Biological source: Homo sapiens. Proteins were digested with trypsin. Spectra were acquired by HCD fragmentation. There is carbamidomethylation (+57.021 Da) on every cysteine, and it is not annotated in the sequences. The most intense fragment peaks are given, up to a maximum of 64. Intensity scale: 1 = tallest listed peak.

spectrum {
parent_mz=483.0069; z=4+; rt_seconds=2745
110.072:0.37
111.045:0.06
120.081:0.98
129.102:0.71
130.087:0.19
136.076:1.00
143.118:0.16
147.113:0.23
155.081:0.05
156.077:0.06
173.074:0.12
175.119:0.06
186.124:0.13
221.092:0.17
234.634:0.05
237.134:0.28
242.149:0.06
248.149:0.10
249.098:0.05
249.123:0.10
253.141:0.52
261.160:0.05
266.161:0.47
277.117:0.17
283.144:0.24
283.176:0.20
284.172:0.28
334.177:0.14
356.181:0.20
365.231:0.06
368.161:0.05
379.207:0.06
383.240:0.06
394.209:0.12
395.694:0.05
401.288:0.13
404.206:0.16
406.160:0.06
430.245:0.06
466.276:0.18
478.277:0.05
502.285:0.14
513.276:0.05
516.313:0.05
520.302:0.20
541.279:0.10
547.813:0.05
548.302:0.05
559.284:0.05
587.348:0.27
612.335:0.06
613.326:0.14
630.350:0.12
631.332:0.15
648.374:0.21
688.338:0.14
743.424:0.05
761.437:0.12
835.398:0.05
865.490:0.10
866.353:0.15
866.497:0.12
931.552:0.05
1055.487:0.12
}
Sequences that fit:
1) PGKFEEFYGLLQHVHK (high)
Calculated monoisotopic mass: 1927.9945 Da
Explained intensity: 68%
Cleavages seen: 13 of 15
Protein's organism: Homo sapiens
Measured neutral mass: 1927.998 Da
Marked peaks:
  110.07 imm H
  120.08 imm F
  129.10 y1-H2O
  130.09 y1-NH3
  136.08 imm Y
  147.11 y1
  155.08 b2
  186.12 int. GK
  221.09 int. YG
  237.13 int. HV
  242.15 int. LQ
  249.12 int. FE-CO
  266.16 y2-H2O
  277.12 int. FE
  283.18 b3
  284.17 y2
  334.18 int. YGL
  365.23 y3-H2O
  368.16 int. FYG
  379.21 int. LQH
  383.24 y3
  406.16 int. FEE
  430.25 b4
  466.28 y8^2+
  478.28 int. LQHV
  502.29 y4-H2O
  520.30 y4
  541.28 b5-H2O
  547.81 y9^2+
  559.28 b5
  631.33 y5-NH3
  688.34 b6
  761.44 y6
  835.40 b7
  931.55 y8
  1055.49 b9